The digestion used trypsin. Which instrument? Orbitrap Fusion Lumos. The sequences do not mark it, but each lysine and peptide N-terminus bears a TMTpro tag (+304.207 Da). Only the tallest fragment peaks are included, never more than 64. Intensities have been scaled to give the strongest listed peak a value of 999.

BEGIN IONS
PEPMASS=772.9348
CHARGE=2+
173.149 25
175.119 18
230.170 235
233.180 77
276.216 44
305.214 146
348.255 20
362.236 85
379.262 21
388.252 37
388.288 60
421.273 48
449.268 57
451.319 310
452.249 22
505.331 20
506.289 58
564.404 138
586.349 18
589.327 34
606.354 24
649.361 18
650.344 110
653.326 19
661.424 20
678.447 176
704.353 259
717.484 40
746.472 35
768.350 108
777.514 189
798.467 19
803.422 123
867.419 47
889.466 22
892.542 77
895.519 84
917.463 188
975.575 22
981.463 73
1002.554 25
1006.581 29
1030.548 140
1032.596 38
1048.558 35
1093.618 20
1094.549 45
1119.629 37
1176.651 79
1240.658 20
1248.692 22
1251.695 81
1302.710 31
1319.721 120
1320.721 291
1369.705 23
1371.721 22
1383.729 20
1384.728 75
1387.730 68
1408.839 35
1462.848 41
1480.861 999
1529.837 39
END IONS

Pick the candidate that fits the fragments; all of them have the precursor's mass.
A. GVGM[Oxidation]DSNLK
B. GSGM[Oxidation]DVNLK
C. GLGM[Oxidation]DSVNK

Result: B, GSGM[Oxidation]DVNLK. Series b and y, matched ions: 7 for A, 13 for B and 3 for C.

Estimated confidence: secure
Ions assigned: 451.32 -> y1 | 564.40 -> y2 | 678.45 -> y3 | 777.51 -> y4 | 892.54 -> y5 | 362.24 -> b1 | 449.27 -> b2 | 506.29 -> b3 | 653.33 -> b4 | 768.35 -> b5 | 867.42 -> b6 | 981.46 -> b7 | 1094.55 -> b8 | 661.42 -> y3-NH3 | 975.58 -> y6-CH4SO | 1032.60 -> y7-CH4SO | 1119.63 -> y8-CH4SO | 589.33 -> b4-CH4SO | 704.35 -> b5-CH4SO | 803.42 -> b6-CH4SO | 917.46 -> b7-CH4SO | 1030.55 -> b8-CH4SO | 421.27 -> a2 | 305.21 -> intact tag